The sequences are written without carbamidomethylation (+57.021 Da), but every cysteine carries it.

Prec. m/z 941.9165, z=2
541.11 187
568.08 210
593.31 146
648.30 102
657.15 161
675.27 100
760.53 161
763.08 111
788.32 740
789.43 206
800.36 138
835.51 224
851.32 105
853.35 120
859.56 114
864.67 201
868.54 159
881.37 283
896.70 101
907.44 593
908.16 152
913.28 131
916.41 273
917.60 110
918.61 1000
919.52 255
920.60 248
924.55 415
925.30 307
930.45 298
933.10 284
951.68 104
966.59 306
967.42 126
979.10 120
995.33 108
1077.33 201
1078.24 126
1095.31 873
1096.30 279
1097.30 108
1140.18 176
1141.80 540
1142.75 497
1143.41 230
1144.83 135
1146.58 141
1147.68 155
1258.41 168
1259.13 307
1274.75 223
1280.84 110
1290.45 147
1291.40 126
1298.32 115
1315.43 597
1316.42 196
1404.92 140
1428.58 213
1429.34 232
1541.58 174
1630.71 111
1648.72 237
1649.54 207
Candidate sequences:
- ILDLLGYENDGSNDESE, probability 0.99
Modifications: none | Chemical formula: C78H119N19O35 | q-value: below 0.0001 | Neutral mass: 1881.818 Da
Peak assignments:
541.11 187 unassigned
568.08 210 unassigned
593.31 146 y5
648.30 102 unassigned
657.15 161 unassigned
675.27 100 unassigned
760.53 161 a7
763.08 111 unassigned
788.32 740 b7
789.43 206 b7+i
800.36 138 unassigned
835.51 224 unassigned
851.32 105 unassigned
853.35 120 unassigned
859.56 114 unassigned
864.67 201 unassigned
868.54 159 unassigned
881.37 283 unassigned
896.70 101 unassigned
907.44 593 unassigned
908.16 152 unassigned
913.28 131 unassigned
916.41 273 unassigned
917.60 110 unassigned
918.61 1000 unassigned
919.52 255 unassigned
920.60 248 unassigned
924.55 415 unassigned
925.30 307 unassigned
930.45 298 unassigned
933.10 284 prec-H2O²⁺
951.68 104 unassigned
966.59 306 y9
967.42 126 y9+i
979.10 120 unassigned
995.33 108 unassigned
1077.33 201 y10-H2O
1078.24 126 y10-H2O+i
1095.31 873 y10
1096.30 279 y10+i
1097.30 108 unassigned
1140.18 176 unassigned
1141.80 540 unassigned
1142.75 497 unassigned
1143.41 230 unassigned
1144.83 135 unassigned
1146.58 141 b10
1147.68 155 unassigned
1258.41 168 y11
1259.13 307 unassigned
1274.75 223 unassigned
1280.84 110 unassigned
1290.45 147 b12
1291.40 126 b12+i
1298.32 115 y12-NH3
1315.43 597 y12
1316.42 196 y12+i
1404.92 140 unassigned
1428.58 213 y13
1429.34 232 unassigned
1541.58 174 y14
1630.71 111 b15-H2O
1648.72 237 b15
1649.54 207 b15+i

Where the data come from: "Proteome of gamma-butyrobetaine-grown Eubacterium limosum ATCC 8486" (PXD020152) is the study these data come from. Taxonomy: Eubacterium limosum. Experimental condition: strain: ATCC 8486; genome: CP019962.1; material: cells; treatment: gamma-butyrobetaine as growth substrate; dose: 50 mM; medium: defined anaerobic low salt medium. For digestion, trypsin was used. The spectra were recorded on Orbitrap Fusion. Expect fragment mass errors of up to 0.5 m/z.